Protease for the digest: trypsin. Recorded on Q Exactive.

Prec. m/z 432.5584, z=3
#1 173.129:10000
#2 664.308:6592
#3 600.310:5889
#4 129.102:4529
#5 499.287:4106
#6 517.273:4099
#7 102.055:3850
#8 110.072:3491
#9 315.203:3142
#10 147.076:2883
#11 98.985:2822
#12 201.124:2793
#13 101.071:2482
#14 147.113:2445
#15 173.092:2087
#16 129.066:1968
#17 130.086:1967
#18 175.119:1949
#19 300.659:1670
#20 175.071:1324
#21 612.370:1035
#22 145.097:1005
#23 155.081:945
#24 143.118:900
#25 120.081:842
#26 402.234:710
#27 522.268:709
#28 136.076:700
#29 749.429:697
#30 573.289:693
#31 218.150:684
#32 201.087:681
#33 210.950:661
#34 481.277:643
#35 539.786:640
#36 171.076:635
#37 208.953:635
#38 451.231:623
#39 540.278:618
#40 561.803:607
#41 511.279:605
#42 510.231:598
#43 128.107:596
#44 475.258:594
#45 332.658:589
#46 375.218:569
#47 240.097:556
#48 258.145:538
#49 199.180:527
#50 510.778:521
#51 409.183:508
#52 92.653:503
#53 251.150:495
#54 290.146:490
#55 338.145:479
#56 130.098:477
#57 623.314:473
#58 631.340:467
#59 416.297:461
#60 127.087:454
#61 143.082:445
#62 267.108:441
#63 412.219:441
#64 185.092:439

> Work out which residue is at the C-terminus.
K (lysine).

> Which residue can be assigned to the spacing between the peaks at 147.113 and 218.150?
A difference of 71.037 is observed; it matches alanine (A), residue mass 71.037.

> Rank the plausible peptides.
SSTAAEHIPSPAK
Conf.: 99%

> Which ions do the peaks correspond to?
102.055 [imm E], 110.072 [imm H], 129.102 [y(1)-H2O], 130.086 [y(1)-NH3], 147.076 [a(2)], 147.113 [y(1)], 175.071 [b(2)], 201.124 [y(2)-NH3], 218.150 [y(2)], 315.203 [y(3)], 338.145 [int. AEH], 375.218 [y(7)²⁺], 402.234 [y(4)], 409.183 [int. AAEH], 451.231 [int. AEHI], 475.258 [y(9)²⁺], 481.277 [y(5)-H2O], 499.287 [y(5)], 510.778 [y(10)²⁺], 511.279 [y(10)²⁺ 13C], 612.370 [y(6)], 749.429 [y(7)]